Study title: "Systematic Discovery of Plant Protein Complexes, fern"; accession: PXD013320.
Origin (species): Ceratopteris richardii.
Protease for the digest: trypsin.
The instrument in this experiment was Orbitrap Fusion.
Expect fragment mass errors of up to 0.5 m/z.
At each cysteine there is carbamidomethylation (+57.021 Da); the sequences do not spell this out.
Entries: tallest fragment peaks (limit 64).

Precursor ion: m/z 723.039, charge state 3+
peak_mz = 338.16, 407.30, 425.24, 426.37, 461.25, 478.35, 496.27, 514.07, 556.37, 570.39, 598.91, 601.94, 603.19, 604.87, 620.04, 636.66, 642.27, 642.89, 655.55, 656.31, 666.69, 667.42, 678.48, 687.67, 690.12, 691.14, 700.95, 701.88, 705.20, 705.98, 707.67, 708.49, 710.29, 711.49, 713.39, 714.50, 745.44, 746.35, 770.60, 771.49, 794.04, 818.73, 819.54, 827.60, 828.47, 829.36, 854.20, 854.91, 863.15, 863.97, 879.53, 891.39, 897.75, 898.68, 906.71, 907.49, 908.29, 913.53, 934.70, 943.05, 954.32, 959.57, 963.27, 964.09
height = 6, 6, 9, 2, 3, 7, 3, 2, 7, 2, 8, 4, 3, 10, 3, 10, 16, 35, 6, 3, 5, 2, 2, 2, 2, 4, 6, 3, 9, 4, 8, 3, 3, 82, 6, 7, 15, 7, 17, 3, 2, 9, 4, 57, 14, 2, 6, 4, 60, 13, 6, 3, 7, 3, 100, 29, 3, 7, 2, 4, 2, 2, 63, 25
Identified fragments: b(4)-H2O at 425.24; b(4)-H2O M+1 at 426.37; y(17)³⁺ at 604.87; y(6) at 711.49; y(14)²⁺ at 770.60; y(15)²⁺ at 827.60; y(16)²⁺ at 863.15; y(17)²⁺ at 906.71; y(18)²⁺ at 963.27
Assignment: EILSANTEAVLSVEGLHDNR
Match confidence: 90%
Mods: none; Elemental formula: C91H151N27O34; Calculated monoisotopic mass: 2166.0917 Da; Protein match: Uncharacterized protein (KP509_30G063000, A0A8T2R315); Organism: Ceratopteris richardii; Stretches of unproven order: E1-I2, T7-E14, G15-R20